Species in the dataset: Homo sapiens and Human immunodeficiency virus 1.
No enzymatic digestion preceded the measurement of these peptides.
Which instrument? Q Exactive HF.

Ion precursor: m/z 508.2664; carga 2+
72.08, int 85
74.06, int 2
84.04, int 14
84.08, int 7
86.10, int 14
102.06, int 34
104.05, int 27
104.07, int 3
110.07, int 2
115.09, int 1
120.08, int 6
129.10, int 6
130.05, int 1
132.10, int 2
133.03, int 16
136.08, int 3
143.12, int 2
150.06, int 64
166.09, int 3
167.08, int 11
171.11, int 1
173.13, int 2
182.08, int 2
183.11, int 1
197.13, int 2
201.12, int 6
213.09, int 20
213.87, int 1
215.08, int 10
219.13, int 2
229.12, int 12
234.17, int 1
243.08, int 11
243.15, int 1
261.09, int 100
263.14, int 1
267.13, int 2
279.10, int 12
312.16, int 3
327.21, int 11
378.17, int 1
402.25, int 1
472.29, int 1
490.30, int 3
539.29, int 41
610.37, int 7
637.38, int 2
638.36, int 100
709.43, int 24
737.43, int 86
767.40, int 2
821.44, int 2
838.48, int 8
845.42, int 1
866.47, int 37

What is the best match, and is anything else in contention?
#1 VARPDVVEM: 99%

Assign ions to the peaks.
{"150.06": "y_1", "279.10": "y_2", "378.17": "y_3", "845.42": "y_7", "171.11": "b_2", "327.21": "b_3", "539.29": "b_5", "638.36": "b_6", "737.43": "b_7", "866.47": "b_8", "261.09": "y_2-H2O", "143.12": "a_2", "610.37": "a_6", "709.43": "a_7", "838.48": "a_8", "201.12": "VE-CO internal", "213.09": "PD internal", "229.12": "VE internal", "312.16": "PDV internal", "72.08": "V immonium", "84.04": "E-H2O immonium", "102.06": "E immonium", "104.05": "M immonium"}

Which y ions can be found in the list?
y1, y2, y3 and y7.